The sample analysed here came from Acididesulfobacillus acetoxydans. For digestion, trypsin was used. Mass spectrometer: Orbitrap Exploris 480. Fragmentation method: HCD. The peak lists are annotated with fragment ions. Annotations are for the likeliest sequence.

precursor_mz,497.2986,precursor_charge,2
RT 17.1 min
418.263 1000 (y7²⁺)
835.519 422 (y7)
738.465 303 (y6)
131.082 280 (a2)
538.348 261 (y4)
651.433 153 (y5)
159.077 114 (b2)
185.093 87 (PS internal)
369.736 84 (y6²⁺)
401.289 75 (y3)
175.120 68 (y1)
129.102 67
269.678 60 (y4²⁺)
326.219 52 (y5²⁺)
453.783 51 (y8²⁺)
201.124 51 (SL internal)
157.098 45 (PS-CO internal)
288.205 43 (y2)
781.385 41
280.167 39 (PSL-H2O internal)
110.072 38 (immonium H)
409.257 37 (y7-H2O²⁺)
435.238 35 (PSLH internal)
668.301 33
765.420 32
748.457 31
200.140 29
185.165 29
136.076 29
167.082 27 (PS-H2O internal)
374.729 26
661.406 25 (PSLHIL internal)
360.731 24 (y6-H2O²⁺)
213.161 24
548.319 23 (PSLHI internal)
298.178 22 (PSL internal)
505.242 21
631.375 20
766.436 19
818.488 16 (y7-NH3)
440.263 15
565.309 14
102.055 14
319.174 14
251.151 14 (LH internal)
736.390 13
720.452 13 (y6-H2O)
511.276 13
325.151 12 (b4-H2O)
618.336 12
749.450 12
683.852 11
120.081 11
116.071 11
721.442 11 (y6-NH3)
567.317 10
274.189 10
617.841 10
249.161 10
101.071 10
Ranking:
- SAPSLHILR, 99%
Modifications: none; Chemical formula: C44H76N14O12; Error: +6.0 ppm; Matched intensity: 85%; From protein: Stage IV sporulation protein A (DEACI_2607, A0A8S0Y3G1); Location: 398-406; Measured neutral mass: 992.583 Da; Cleavage: one end was not made by the enzyme; Residues the ladder does not order: none